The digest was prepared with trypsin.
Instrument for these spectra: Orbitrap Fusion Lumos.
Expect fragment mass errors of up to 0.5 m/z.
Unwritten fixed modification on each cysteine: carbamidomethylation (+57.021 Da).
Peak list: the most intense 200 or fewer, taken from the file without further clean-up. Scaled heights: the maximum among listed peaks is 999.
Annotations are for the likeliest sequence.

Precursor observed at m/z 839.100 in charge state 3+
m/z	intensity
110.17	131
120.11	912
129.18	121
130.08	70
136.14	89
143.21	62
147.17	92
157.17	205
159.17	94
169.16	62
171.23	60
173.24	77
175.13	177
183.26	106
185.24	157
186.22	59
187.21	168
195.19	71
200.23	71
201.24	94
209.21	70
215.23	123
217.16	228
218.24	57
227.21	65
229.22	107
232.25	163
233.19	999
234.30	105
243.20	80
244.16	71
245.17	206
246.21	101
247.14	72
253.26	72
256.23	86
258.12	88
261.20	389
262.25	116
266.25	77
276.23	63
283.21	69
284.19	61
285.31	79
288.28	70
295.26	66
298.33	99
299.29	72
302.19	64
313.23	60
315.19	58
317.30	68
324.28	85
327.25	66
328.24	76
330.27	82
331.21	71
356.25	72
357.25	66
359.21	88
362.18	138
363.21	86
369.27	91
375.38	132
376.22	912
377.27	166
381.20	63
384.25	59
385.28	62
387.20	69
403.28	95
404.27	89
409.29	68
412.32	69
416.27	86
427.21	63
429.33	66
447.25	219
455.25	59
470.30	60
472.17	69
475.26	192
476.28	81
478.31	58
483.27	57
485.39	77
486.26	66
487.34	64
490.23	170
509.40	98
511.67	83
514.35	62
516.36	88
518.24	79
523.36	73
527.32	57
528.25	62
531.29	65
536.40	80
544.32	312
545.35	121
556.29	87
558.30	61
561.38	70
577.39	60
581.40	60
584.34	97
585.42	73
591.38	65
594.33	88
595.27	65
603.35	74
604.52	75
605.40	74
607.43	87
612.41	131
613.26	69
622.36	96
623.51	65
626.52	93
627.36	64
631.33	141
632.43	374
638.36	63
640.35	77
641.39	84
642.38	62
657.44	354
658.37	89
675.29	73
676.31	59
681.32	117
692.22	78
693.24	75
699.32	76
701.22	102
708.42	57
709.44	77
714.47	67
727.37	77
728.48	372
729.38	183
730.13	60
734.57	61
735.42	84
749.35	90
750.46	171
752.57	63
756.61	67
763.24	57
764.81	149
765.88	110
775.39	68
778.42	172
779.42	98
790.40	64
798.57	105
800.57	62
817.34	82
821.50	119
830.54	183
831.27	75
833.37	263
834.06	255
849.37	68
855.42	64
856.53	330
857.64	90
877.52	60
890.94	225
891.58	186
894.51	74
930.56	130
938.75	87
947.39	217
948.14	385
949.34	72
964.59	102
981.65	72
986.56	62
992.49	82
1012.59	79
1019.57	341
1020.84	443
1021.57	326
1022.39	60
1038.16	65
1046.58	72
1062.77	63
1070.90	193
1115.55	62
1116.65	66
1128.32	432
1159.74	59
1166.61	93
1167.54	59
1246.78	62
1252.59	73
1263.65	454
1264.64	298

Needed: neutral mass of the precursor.
Subtract 1.00728 from the m/z and multiply the result by 3: 2514.278 Da.

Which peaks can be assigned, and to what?
175.13 (y(1) +R), 246.21 (y(2) +A), 359.21 (y(3) +L), 544.32 (y(5) +GQ), 657.44 (y(6) +L), 728.48 (y(7) +A), 856.53 (y(8) +Q), 1019.57 (y(9) +Y), 1166.61 (y(10) +F), 1263.65 (y(11) +P), 632.43 (y(11)++), 701.22 (y(12)++ +H), 890.94 (y(16)++), 1020.84 (y(18)++ +FI), 1128.32 (y(20)++ +DV), 261.20 (b(2) +FL), 376.22 (b(3) +D), 475.26 (b(4) +V), 622.36 (b(5) +F), 735.42 (b(6) +I), 1115.55 (b(10)), 1252.59 (b(11) +H), 749.35 (b(13)++ +PF), 830.54 (b(14)++ +Y), 157.17 (y(1)-H2O), 243.20 (b(2)-H2O), 233.19 (a(2)), 447.25 (a(4)), 594.33 (a(5) or y(16)+++), 110.17 (Imm-H), 120.11 (Imm-F), 136.14 (Imm-Y), 377.27 (b(3) isotope), 476.28 (b(4) isotope), 545.35 (y(5) isotope), 658.37 (y(6) isotope), 857.64 (y(8) isotope), 1167.54 (y(10) isotope), 1264.64 (y(11) isotope)

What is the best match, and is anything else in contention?
FLDVFIDHAGHPFYQALGQLAR
Est. probability: 0.99

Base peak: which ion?
m/z 233.19 = a(2); the first 2 residues (FL), charge 1+, minus CO.

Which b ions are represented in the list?
b2, b3, b4, b5, b6, b10, b11, b13 and b14.